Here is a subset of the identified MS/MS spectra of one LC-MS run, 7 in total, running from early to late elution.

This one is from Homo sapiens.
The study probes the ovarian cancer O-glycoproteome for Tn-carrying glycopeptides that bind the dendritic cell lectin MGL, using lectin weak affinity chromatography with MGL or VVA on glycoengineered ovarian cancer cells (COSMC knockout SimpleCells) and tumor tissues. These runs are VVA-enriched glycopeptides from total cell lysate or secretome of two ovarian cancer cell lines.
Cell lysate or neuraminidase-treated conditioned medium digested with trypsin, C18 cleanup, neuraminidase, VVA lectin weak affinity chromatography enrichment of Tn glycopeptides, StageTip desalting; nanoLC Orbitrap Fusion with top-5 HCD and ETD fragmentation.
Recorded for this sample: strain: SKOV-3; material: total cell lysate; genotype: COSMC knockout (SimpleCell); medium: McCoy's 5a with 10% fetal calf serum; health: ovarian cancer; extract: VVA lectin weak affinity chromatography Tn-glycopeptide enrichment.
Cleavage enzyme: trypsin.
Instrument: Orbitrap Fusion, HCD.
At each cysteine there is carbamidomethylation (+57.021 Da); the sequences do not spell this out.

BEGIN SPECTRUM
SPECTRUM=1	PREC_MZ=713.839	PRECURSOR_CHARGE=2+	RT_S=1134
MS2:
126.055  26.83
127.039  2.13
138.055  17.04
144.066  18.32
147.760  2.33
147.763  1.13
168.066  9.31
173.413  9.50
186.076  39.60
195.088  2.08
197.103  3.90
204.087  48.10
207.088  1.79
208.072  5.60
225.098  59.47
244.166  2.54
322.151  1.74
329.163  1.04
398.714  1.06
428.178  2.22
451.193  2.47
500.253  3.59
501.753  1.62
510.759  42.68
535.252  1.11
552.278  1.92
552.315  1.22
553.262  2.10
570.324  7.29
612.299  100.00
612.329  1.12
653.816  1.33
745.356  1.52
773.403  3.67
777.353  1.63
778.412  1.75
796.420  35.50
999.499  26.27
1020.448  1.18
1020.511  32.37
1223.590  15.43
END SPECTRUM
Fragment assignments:
138.055	ox HexNAc fragment
144.066	ox HexNAc fragment
168.066	ox HexNAc-2H2O
186.076	ox HexNAc-H2O
197.103	a2
204.087	ox HexNAc
207.088	b2-H2O
225.098	b2
244.166	y2
322.151	b3
398.714	y7++
451.193	b4
510.759	Y0++
552.315	y5-H2O
553.262	internal PEPQT
570.324	y5
612.299	Y1++
777.353	b7
778.412	y7-H2O
796.420	y7
1020.511	Y0
1223.590	Y1
Sequence: SHPEPQTPK with O-linked sugar of composition HexNAc2 (+406.159 Da); the site is not settled - very likely, 90%
Observed mass: 1425.663 Da

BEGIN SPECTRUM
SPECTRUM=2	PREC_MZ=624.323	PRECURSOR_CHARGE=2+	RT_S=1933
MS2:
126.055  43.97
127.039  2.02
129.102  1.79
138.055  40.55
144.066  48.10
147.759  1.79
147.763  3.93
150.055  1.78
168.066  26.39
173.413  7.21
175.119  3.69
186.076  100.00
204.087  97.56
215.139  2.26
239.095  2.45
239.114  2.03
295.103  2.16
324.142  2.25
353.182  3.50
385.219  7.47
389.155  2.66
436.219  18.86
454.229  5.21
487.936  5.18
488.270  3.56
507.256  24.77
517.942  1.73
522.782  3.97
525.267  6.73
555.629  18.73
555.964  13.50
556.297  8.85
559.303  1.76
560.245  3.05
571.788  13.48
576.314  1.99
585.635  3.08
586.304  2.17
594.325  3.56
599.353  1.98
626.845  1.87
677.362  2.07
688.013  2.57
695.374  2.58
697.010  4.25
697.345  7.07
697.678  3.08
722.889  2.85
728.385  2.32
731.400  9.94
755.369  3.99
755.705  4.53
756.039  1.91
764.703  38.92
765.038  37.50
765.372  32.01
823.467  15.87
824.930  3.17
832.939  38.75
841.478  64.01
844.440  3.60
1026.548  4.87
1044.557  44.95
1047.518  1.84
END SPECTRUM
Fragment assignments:
129.102	y1-H2O
138.055	ox HexNAc fragment
144.066	ox HexNAc fragment
168.066	ox HexNAc-2H2O
186.076	ox HexNAc-H2O
204.087	ox HexNAc
215.139	a2
239.114	internal HT
385.219	y3
522.782	Y1++
576.314	b5-H2O
594.325	b5
599.353	y5
677.362	b6-H2O
695.374	b6
841.478	Y0
1044.557	Y1
Sequence: EITIHTK + O-linked sugar of composition HexNAc2 (+406.159 Da) (site open) - very likely, 90%
Observed mass: 1246.631 Da

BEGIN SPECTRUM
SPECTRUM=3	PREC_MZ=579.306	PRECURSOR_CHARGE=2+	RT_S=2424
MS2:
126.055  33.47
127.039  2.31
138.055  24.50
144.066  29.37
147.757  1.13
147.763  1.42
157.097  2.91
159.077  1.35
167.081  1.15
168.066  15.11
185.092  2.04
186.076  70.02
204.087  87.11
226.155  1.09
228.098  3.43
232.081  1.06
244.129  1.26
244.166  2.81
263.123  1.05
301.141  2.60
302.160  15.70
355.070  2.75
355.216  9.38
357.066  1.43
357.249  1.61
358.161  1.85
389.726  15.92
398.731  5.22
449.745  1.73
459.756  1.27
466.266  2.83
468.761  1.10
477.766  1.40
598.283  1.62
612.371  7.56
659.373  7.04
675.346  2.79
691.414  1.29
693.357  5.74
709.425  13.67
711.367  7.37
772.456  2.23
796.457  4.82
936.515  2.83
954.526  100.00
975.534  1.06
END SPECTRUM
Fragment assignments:
138.055	ox HexNAc fragment
144.066	ox HexNAc fragment
157.097	internal SP-CO
159.077	b2
167.081	internal SP-H2O
168.066	ox HexNAc-2H2O
185.092	internal SP
186.076	ox HexNAc-H2O
204.087	ox HexNAc
226.155	y2-H2O
228.098	b3-H2O
244.166	y2
355.216	y7++
357.249	y3
389.726	y8-H2O++
398.731	y8++
466.266	internal PPGTL
477.766	Y0++
598.283	b7
612.371	y6
691.414	y7-H2O
693.357	b8-H2O
709.425	y7
711.367	b8
796.457	y8
954.526	Y0
Sequence: ASSPPGTLPK and O-linked sugar of composition HexNAc1 (+203.079 Da), position not fixed by the fragments - very likely, 90%
Observed mass: 1156.597 Da

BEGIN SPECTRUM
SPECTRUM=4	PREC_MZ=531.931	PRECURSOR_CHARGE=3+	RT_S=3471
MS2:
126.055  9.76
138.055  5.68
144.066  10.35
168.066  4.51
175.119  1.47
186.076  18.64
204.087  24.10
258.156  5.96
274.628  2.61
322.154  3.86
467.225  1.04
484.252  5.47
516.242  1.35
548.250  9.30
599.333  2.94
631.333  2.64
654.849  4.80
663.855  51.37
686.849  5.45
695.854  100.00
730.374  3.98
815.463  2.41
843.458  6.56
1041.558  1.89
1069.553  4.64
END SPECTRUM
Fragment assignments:
138.055	ox HexNAc fragment
144.066	ox HexNAc fragment
168.066	ox HexNAc-2H2O
175.119	y1
186.076	ox HexNAc-H2O
204.087	ox HexNAc
258.156	a2
274.628	y4++
322.154	y2
484.252	y4-CH4SO
516.242	b4
548.250	y4
599.333	y10-CH4SO++
631.333	y10++
695.854	Y0++
730.374	b6
815.463	a7
843.458	b7
1041.558	a9
1069.553	b9
Sequence: ERTETLIPEM(+15.99)R + O-linked sugar of composition HexNAc1 (+203.079 Da) (site open) - very likely, 90%
Observed mass: 1592.771 Da

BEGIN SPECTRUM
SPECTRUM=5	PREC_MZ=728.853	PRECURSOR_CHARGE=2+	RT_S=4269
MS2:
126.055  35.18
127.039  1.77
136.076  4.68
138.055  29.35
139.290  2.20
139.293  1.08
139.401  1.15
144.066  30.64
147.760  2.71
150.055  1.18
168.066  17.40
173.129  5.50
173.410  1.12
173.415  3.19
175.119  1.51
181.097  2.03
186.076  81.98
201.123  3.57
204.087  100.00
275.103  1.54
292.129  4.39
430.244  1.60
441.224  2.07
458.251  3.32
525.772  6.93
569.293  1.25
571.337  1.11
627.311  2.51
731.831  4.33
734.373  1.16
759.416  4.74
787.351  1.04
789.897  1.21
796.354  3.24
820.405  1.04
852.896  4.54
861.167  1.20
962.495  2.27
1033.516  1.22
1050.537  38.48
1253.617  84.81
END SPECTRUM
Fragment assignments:
136.076	Imm-Y
138.055	ox HexNAc fragment
144.066	ox HexNAc fragment
168.066	ox HexNAc-2H2O
175.119	y1
186.076	ox HexNAc-H2O
204.087	ox HexNAc
275.103	b2-NH3
292.129	b2
441.224	y3-NH3
458.251	y3
525.772	Y0++
571.337	y4
627.311	Y1++
759.416	y6
1050.537	Y0
1253.617	Y1
Sequence: YQSTLPWR with O-linked sugar of composition HexNAc2 (+406.159 Da); the site is not settled - very likely, 90%
Observed mass: 1455.691 Da

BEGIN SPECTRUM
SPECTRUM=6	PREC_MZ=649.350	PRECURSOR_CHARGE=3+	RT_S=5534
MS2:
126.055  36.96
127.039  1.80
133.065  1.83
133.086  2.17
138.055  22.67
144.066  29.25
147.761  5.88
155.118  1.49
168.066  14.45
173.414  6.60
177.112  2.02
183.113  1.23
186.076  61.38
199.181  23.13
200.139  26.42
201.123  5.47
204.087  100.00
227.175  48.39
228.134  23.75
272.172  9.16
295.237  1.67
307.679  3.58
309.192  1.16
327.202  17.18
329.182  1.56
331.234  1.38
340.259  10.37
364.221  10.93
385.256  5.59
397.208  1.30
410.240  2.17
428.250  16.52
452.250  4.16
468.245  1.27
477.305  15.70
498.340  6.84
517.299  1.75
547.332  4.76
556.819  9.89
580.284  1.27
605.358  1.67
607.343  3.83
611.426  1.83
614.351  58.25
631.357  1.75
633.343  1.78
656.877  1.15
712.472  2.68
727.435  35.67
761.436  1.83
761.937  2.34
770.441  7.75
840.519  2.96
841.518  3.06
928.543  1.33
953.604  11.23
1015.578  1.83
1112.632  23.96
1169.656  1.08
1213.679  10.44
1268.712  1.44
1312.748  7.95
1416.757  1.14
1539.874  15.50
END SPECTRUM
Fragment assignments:
138.055	ox HexNAc fragment
144.066	ox HexNAc fragment
168.066	ox HexNAc-2H2O
183.113	internal VT-H2O
186.076	ox HexNAc-H2O
199.181	internal IL-CO
200.139	a2
201.123	internal VT
204.087	ox HexNAc
227.175	internal IL
228.134	b2
272.172	y2
309.192	b3-H2O
327.202	b3
340.259	internal ILL
385.256	y3
410.240	b4-H2O
428.250	b4
498.340	y4
556.819	y10++
607.343	y11++
611.426	y5
656.877	y12++
712.472	y6
770.441	Y0++
841.518	y7
928.543	y8
1015.578	y9
1112.632	y10
1213.679	y11
1268.712	b12
1312.748	y12
1539.874	Y0
Sequence: NIVTPSSETILLPR + O-linked sugar of composition HexNAc2 (+406.159 Da) (site open) - very likely, 90%
Observed mass: 1945.028 Da

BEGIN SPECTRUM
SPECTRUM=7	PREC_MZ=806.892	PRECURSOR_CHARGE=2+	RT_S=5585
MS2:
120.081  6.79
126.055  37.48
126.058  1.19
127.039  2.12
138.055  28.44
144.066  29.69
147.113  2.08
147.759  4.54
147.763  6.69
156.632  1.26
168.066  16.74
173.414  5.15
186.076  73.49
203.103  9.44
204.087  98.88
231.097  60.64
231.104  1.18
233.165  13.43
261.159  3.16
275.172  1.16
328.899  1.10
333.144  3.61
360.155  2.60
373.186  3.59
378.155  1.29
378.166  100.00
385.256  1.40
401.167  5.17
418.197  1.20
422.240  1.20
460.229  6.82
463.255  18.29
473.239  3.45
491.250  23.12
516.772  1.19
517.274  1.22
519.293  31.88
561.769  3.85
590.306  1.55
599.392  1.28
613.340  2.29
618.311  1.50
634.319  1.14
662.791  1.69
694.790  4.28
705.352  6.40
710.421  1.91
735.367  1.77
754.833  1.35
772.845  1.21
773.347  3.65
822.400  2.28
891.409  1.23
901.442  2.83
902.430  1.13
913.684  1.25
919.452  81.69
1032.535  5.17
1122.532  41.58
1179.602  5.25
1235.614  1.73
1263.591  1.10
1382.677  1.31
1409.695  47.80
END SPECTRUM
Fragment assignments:
120.081	Imm-F
138.055	ox HexNAc fragment
144.066	ox HexNAc fragment
147.113	y1
168.066	ox HexNAc-2H2O
186.076	ox HexNAc-H2O
203.103	a2
204.087	ox HexNAc
231.097	b2
233.165	internal FI-CO
261.159	internal FI
275.172	y2
360.155	b3-H2O
373.186	internal PFQ
378.166	b3
401.167	internal PSTD
422.240	y3
460.229	y8++
463.255	a4
473.239	b4-H2O
491.250	b4
516.772	y9++
517.274	y9++ isotope
519.293	y4
590.306	y10++
634.319	y5
705.352	Y0++
735.367	y6
822.400	y7
891.409	b8
901.442	y8-H2O
902.430	y8-NH3
919.452	y8
1032.535	y9
1179.602	y10
1263.591	b11
1409.695	Y0
Sequence: TEFIPSTDPFQK plus O-linked sugar of composition HexNAc1 (+203.079 Da), site not determined - very likely, 90%
Observed mass: 1611.769 Da